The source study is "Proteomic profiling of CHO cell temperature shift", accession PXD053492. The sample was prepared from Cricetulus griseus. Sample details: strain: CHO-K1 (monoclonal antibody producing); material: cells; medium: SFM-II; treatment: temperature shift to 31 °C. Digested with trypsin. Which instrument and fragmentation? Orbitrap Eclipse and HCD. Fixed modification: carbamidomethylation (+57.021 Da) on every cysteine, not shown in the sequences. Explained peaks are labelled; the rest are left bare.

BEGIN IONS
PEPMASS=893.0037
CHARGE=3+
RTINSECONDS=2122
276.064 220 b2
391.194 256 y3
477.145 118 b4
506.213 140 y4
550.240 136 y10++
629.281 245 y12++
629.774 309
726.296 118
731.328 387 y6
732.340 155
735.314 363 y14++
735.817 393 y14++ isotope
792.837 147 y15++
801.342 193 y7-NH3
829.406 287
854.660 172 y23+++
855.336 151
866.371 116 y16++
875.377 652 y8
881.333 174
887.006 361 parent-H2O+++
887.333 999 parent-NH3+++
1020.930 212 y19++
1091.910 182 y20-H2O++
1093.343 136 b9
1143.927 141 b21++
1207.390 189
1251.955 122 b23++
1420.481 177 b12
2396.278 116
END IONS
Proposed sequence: DCNSCGDHFN[+0.9840]PDGTSHGSPQDTDR
Confidence in the match: 50%
Competing matches: DCNSCGDHFNPDGTSHGSPQDTDR selected as M+1 10%
Either deamidation, or the instrument picked a heavier isotope.
Measured neutral mass: 2675.989 Da